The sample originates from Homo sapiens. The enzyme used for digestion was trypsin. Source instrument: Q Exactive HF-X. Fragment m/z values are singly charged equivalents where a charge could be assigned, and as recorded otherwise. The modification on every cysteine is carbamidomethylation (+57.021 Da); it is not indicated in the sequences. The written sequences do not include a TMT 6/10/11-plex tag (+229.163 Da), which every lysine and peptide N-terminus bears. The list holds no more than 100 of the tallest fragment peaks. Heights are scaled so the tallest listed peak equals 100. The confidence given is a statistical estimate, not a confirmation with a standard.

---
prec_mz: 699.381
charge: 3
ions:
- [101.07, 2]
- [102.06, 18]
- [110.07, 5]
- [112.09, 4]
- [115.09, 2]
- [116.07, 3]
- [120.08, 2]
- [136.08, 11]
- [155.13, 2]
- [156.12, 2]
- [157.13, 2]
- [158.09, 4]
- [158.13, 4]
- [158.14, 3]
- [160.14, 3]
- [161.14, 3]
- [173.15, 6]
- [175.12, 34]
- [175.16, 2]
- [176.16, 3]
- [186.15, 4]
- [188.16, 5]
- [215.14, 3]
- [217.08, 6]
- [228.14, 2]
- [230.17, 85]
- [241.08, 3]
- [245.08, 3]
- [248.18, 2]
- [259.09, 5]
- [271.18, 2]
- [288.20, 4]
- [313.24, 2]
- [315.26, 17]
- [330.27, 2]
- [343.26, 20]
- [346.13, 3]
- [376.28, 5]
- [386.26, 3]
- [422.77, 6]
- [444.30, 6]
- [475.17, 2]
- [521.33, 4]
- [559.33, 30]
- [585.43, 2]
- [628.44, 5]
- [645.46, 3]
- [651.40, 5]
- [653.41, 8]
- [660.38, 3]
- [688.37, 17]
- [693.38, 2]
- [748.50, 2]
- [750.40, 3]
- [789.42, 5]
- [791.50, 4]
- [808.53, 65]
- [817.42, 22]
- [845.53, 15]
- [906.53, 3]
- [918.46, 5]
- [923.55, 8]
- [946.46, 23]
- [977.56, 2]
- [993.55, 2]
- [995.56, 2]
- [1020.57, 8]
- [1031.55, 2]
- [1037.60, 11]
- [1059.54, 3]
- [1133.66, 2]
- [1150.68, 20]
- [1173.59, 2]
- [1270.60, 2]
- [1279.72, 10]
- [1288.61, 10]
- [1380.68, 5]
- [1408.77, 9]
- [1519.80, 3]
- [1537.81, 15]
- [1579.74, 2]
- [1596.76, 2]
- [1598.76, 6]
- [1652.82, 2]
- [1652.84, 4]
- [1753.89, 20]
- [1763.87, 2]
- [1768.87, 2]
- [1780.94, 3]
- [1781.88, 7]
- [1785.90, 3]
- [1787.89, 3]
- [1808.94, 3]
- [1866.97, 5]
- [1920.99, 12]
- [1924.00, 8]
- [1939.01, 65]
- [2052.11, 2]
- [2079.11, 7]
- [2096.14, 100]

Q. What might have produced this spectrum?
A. {"ITDEEELNDYKLR": 0.99}

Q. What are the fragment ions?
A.
  102.06 immonium E
  112.09 immonium R-NH3
  136.08 immonium Y
  158.09 y1-NH3
  175.12 y1
  217.08 internal-TD
  228.14 internal-LN
  230.17 cleaved tag
  241.08 internal-EE-H2O
  245.08 internal-DE
  259.09 internal-EE
  271.18 y2-NH3
  288.20 y2
  315.26 a1
  343.26 b1
  346.13 internal-TDE
  444.30 b2
  475.17 internal-TDEE
  521.33 internal-YK
  559.33 b3
  628.44 y3-NH3
  645.46 y3
  660.38 a4
  688.37 b4
  693.38 p-H2O³⁺
  750.40 internal-NDYK
  789.42 a5
  791.50 y4-NH3
  808.53 y4
  817.42 b5
  906.53 y5-NH3
  918.46 a6
  923.55 y5
  946.46 b6
  1020.57 y6-NH3
  1031.55 a7
  1037.60 y6
  1059.54 b7
  1133.66 y7-NH3
  1150.68 y7
  1173.59 b8
  1270.60 b9-H2O
  1279.72 y8
  1288.61 b9
  1408.77 y9
  1519.80 y10-H2O
  1537.81 y10
  1652.84 y11
  1753.89 y12
  1780.94 a11
  1808.94 b11
  2096.14 p

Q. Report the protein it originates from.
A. Crooked neck-like protein 1 (CRNKL1, Q9BZJ0), residues 214 to 226.

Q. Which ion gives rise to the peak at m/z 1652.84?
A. m/z 1652.84 is assigned as y11, that is, the last 11 residues (DEEELNDYKLR), charge 1+.

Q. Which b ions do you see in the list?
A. b1, b2, b3, b4, b5, b6, b7, b8, b9 and b11.